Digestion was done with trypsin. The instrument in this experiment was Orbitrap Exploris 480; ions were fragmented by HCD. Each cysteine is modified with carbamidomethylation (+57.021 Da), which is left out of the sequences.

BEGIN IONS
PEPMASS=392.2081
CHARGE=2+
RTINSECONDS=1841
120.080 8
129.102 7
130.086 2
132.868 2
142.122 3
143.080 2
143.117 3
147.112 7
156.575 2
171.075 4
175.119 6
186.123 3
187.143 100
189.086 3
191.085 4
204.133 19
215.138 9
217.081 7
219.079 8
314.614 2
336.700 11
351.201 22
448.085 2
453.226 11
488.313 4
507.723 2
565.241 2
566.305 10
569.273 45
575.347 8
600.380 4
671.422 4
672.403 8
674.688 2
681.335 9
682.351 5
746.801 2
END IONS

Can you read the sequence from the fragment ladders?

Precursor (2+) at m/z 392.2081: neutral mass 782.402 Da.

From a start of water plus a proton (19.018), the y ions read from the C-terminal end:
y1 147.112: +128.094 = K
y2 204.133: +57.021 = G
y3 351.201: +147.068 = F
y5 569.273: +218.072 = perhaps A + M(+15.99), or M + S (order unknown)
y6 682.351: +113.078 = L/I
Step from the final y ion to the whole peptide (MH+): 101.06 = T

Putting the steps together: TL[218.072 Da]FGK. This is not a full sequence. Mass does not tell L from I, so L stands for either.

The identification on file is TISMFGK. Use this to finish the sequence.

SM accounts for the 218.072 gap (calc. 218.073).
The whole peptide comes to 782.400 Da, against 782.402 measured.

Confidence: high
Assignments: y1 +K 147.112, y2 +G 204.133, y3 +F 351.201, y5 +SM 569.273, y6 +I 682.351, b2 +TI 215.138, y1-H2O 129.102, y1-NH3 130.086, y2-H2O 186.123, a2 187.143, internal-SM-CO 191.085, internal-SM 219.079, imm. F 120.080